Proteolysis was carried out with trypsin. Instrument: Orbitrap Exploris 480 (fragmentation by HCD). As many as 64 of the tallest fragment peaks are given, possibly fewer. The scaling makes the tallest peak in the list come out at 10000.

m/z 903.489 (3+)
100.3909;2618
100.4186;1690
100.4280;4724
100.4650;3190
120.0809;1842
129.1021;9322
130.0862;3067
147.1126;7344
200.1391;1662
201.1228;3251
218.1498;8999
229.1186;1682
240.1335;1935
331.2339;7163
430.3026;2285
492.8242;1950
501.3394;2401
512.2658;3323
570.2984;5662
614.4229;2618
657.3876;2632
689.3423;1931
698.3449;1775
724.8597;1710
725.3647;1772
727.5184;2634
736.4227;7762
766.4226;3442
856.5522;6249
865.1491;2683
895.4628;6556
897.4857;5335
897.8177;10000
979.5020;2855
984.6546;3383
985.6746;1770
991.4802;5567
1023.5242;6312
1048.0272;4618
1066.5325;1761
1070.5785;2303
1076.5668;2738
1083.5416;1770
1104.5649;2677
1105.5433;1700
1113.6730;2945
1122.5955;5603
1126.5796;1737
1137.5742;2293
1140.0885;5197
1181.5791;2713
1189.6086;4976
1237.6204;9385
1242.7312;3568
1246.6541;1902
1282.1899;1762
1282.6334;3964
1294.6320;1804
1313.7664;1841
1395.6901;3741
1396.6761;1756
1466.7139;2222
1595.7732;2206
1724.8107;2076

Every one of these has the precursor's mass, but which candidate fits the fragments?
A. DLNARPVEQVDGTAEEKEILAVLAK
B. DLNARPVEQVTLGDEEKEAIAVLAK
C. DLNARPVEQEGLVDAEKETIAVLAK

Best fit: A

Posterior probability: 99%
Peak annotations:
precursor-NH3+++	897.82
b11+	1237.62
y1-H2O+	129.10
y2+	218.15
y14++	736.42
y1+	147.11
y3+	331.23
b8+	895.46
b9+	1023.52
y8+	856.55
b5+	570.30
b10+	1122.60
b18++	991.48
precursor-H2O+++	897.49
b21++	1140.09
b22++	1189.61
b19++	1048.03
b13+	1395.69
y11+	1242.73
b7+	766.42
y9+	984.65
b9++	512.27
a2+	201.12
y1-NH3+	130.09
y24+++	865.15
b20++	1104.56
y12++	657.39
y6+	614.42
y5+	501.34
y4+	430.30
b14+	1466.71
b15+	1595.77
b16+	1724.81
y9++	492.82
b13-H2O++	689.34
y12+	1313.77
b12+	1294.63
b13++	698.34
b14-H2O++ isotope	725.36
b14-H2O++	724.86
b2+	229.12
y2-H2O+	200.14